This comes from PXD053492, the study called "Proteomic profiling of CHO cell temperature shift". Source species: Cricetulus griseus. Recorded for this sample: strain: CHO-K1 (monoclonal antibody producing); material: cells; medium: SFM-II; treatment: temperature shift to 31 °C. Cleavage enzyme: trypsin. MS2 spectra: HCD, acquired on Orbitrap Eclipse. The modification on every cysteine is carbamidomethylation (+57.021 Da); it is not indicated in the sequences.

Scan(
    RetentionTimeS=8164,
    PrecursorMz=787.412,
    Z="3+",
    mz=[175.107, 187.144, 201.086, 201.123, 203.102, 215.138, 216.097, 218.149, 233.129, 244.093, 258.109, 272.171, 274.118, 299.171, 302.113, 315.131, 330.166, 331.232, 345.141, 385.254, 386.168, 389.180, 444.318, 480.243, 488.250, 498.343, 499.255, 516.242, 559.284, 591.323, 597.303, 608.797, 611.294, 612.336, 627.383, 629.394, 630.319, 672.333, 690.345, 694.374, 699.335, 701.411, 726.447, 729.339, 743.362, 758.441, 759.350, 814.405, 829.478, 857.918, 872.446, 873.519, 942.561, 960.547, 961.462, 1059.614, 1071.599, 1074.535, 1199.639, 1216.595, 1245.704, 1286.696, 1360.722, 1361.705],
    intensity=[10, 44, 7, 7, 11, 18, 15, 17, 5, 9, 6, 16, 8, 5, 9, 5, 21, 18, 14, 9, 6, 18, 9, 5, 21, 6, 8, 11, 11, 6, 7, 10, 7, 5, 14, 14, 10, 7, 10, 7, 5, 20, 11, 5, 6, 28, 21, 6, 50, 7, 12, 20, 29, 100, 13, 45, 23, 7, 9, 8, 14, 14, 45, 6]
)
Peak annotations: 218.149 is y2, 331.232 is y3, 444.318 is y4, 629.394 is y6, 758.441 is y7, 829.478 is y8, 942.561 is y9, 1071.599 is y10, 1286.696 is y12, 203.102 is b2, 690.345 is b6, 961.462 is b9, 201.123 is y2-NH3, 672.333 is b6-H2O, 814.405 is b8-H2O, 175.107 is a2, 299.171 is int QVA, 315.131 is int AEN, 345.141 is int SQE, 386.168 is int AENA, 389.180 is int PYQ, 488.250 is int PYQV, 559.284 is int PYQVA, 630.319 is int PYQVAA
Leading candidate: TTPYQVAAEISQELAENAIIAK (firm, 99%)
Modifications: none
Formula: C104H170N26O36
Theoretical neutral mass: 2359.2271 Da
Matched intensity: 38%
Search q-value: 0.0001
Residues the ladder does not order: P3-V6, A7-E9, S11-Q12, N17-A18, A21-K22
Another precursor seems to contribute: TIDWVSFVEIIPR, 2+, precursor 787.93. Ions: 215.138 is b2, 272.171 is y2, 330.166 is b3, 385.254 is y3, 516.242 is b4, 627.383 is y5, 726.447 is y6, 873.519 is y7, 960.547 is y8, 1059.614 is y9, 1245.704 is y10, 1360.722 is y11